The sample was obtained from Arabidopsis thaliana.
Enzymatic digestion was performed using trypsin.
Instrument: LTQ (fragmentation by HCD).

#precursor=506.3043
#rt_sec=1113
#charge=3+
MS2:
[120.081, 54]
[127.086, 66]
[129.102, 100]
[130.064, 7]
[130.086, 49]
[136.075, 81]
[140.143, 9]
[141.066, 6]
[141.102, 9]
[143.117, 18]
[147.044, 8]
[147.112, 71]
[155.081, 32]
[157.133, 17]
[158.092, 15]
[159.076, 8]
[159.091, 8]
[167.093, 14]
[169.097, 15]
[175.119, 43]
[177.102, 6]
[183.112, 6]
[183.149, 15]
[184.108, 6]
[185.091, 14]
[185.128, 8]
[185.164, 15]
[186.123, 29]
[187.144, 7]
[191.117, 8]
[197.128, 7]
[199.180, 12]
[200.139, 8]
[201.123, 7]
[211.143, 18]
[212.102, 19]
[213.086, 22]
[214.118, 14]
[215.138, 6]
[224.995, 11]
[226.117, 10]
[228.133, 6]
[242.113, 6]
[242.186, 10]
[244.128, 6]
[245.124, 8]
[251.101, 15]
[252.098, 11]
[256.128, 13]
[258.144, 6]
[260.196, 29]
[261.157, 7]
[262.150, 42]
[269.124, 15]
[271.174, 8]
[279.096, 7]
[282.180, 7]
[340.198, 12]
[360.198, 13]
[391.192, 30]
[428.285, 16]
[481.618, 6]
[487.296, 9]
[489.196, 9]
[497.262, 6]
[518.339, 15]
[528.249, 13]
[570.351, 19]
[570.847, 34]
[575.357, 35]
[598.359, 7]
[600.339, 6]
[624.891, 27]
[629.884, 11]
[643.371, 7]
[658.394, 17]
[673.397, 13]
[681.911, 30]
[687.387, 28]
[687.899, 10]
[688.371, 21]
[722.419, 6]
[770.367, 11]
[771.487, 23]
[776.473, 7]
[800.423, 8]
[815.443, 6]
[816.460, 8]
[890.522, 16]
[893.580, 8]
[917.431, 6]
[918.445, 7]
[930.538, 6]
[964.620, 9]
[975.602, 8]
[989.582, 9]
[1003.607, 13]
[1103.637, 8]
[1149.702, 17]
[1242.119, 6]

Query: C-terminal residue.
Residue: lysine (K).

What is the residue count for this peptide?
The peptide has 15 residues.

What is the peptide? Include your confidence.
GPNVNAAVRPLPALK (prob. 99%)

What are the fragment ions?
  147.112 y1
  260.196 y2
  428.285 y4
  964.620 y9
  518.339 y10^2+
  1149.702 y11
  575.357 y11^2+
  624.891 y12^2+
  681.911 y13^2+
  487.296 y14^3+
  155.081 b2
  269.124 b3
  129.102 y1-18
  130.086 y1-17
  242.186 y2-18
  673.397 y13-17^2+
  252.098 b3-17
  127.086 a2
  282.180 int. LPA